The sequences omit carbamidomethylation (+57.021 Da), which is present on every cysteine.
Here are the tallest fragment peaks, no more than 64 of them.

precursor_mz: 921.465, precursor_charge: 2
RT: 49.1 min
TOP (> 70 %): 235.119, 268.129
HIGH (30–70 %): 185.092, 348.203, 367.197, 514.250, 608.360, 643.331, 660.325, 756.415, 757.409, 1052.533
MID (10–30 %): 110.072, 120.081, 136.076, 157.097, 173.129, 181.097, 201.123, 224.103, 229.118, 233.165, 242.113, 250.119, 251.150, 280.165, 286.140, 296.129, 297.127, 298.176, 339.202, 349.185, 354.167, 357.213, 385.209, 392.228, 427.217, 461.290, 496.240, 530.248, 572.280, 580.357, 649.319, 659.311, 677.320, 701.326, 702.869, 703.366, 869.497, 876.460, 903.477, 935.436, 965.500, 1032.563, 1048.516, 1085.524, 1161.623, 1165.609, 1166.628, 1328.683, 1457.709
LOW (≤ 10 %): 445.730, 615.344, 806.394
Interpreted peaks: 110.072 imm(H); 120.081 imm(F); 136.076 imm(Y); 157.097 a2; 173.129 TV-28 internal; 185.092 b2; 201.123 TV internal; 229.118 VE internal; 235.119 HP internal; 251.150 HI internal; 268.129 b3-18; 280.165 PTV-18 internal; 286.140 b3; 297.127 y2; 298.176 PTV internal; 348.203 PHI internal; 357.213 a4; 367.197 b4-18; 385.209 b4; 427.217 PTVE internal; 461.290 PHIL internal; 496.240 b5-18; 514.250 b5; 608.360 PHILF internal; 649.319 a6; 659.311 b6-18; 660.325 b12^2; 677.320 b6; 703.366 PTVEYI internal; 757.409 y6; 965.500 y8; 1052.533 y9; 1085.524 b10; 1165.609 y10; 1328.683 y11; 1457.709 y12
Proposed peptides:
1. SPTVEYISAHPHILFM (high)
Modified residues: none | Elemental formula: C86H128N20O23S | Calculated monoisotopic mass: 1840.9182 Da | Explained intensity: 68% | Bonds covered: 10 of 15 | From protein: Calcium-binding protein 39-like (CAB39L, Q9H9S4) | Position in protein: 113-128 | Organism: Homo sapiens | Precursor neutral mass: 1840.915 Da

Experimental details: Organism: Homo sapiens. Ion dissociation was performed by HCD.